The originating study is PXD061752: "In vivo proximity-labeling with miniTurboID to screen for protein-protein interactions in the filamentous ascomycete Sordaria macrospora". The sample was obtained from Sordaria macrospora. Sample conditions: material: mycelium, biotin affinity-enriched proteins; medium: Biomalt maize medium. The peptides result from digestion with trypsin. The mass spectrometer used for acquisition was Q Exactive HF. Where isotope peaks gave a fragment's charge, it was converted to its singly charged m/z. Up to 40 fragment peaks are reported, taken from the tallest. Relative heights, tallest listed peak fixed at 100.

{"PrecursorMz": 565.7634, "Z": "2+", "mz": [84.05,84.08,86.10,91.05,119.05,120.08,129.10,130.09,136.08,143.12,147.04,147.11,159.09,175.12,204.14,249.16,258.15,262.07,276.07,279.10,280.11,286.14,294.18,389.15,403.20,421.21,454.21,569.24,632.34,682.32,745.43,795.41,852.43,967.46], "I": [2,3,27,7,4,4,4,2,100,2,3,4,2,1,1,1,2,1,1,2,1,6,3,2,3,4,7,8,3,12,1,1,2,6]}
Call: YN[Deamidated]GIIDC[Carbamidomethyl]FK - 0.99
Mods: deamidation on N2 and carbamidomethylation on C7
Species: Sordaria macrospora
Residues the ladder does not order: none
Assigned peaks: y1 147.11, y2 294.18, y3 454.21, y4 569.24, y5 682.32, y6 795.41, y7 852.43, y8 967.46, b2 279.10, y1-H2O 129.10, y1-NH3 130.09, b2-NH3 262.07, DC[Carbamidomethyl] internal 276.07, N[Deamidated]GI internal 286.14, IDC[Carbamidomethyl] internal 389.15, imm(K-NH3) 84.08, imm(L/I) 86.10, imm(F) 120.08, imm(Y) 136.08